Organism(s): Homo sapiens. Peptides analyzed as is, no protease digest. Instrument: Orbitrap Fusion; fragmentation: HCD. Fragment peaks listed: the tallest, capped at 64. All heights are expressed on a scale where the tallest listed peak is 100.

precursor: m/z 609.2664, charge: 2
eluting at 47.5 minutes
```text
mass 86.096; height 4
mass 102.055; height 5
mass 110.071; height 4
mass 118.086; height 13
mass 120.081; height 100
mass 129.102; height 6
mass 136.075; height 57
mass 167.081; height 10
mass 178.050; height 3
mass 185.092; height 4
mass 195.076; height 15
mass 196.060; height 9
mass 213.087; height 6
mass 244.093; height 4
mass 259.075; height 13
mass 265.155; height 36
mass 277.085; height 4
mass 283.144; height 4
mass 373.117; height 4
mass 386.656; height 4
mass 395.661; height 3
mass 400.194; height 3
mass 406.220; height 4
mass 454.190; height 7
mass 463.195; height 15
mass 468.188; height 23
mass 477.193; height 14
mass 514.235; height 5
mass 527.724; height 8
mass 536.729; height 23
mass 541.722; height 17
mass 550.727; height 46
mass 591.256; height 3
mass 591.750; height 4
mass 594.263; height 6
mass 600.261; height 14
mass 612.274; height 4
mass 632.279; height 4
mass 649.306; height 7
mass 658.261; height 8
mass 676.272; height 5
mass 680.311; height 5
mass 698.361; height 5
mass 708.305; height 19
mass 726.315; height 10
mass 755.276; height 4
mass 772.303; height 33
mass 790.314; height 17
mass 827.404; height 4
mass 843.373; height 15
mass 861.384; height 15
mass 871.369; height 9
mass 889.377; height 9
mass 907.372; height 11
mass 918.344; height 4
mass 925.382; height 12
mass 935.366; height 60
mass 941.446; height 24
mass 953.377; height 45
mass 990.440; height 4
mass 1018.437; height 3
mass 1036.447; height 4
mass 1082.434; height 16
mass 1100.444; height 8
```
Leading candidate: EM[Oxidation]NERNYFV
Est. probability: 99%
Lower-ranked matches: none close
Modified residues: oxidation on M2 | Chemical formula: C52H76N14O18S | Calculated mass: 1216.5183 Da | Precursor mass error: -0.0 ppm | From protein: Procollagen-lysine,2-oxoglutarate 5-dioxygenase 2 (PLOD2, O00469) | Organism: Homo sapiens | Neutral mass: 1216.518 Da | Order not shown by the fragments: E1-M2
What each peak is: imm(F) 120.08 | b7-H2O+ 935.37 | imm(Y) 136.08 | b8++ 550.73 | b7+ 953.38 | y2+ 265.16 | b6-H2O+ 772.30 | y7+ 941.45 | b7-H2O++ 468.19 | b8-H2O++ 541.72 | b6+ 790.31 | b8-H2O+ 1082.43 | b7++ 477.19 | prec-H2O++ 600.26 | y1+ 118.09 | b2-H2O+ 259.08 | a7+ 925.38 | b6-CH4SO+ 726.32 | b7-CH4SO+ 889.38 | b5-H2O+ 658.26 | b8+ 1100.44 | b2-CH4SO+ 213.09 | a1+ 102.06 | internal NERN 514.24 | b5+ 676.27 | y5+ 698.36 | internal NE 244.09 | b3-H2O+ 373.12 | b5-CH4SO+ 612.27 | y6+ 827.40 | b2+ 277.09 | b6-H2O++ 386.66 | b8-CH4SO+ 1036.45 | b6++ 395.66 | internal NER 400.19